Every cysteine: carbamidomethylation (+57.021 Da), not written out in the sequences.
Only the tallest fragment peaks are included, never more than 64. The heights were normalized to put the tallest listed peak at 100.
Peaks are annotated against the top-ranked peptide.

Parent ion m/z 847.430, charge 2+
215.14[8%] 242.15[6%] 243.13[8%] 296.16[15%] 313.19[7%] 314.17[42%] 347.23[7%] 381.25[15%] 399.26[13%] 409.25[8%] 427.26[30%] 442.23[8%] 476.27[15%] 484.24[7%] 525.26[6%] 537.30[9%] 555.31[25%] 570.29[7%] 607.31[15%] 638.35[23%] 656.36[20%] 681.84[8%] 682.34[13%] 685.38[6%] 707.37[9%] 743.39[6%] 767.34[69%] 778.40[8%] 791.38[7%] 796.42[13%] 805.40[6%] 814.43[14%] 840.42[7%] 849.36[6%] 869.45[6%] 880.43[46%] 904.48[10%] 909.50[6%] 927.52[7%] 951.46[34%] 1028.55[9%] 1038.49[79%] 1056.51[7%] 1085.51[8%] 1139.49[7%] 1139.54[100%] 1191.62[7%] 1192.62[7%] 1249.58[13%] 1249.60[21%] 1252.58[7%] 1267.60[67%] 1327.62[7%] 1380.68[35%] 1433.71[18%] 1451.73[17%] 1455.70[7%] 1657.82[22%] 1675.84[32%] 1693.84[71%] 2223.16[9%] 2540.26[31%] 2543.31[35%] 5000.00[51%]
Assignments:
- y3, 347.23
- y4, 476.27
- y5, 607.31
- y6, 767.34
- y7, 880.43
- y8, 951.46
- y9, 1038.49
- y10, 1139.54
- y11, 1267.60
- y12, 1380.68
- y13, 1451.73
- b2, 243.13
- b3, 314.17
- b4, 427.26
- b5, 555.31
- b6, 656.36
- b7, 743.39
- b8, 814.43
- b9, 927.52
- y11-H2O, 1249.60
- y12-H2O++, 681.84
- y12-NH3++, 682.34
- y13-H2O, 1433.71
- b3-H2O, 296.16
- b4-H2O, 409.25
- b5-H2O, 537.30
- b6-H2O, 638.35
- b8-H2O, 796.42
- b9-H2O, 909.50
- a2, 215.14
- a4, 399.26
- precursor, 1693.84
- int LQ, 242.15
- int ALQ, 313.19
ID: ELALQTSAICMEISK - tentative; ELALQTSAICMELSK - tentative
I/L variants: identical fragment masses.

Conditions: Species of origin: Adineta vaga. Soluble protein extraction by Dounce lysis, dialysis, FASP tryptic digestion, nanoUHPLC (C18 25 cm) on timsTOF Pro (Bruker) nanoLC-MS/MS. Recorded for this sample: material: whole animal soluble protein extract. The protease here was trypsin. MS instrument: timsTOF Pro.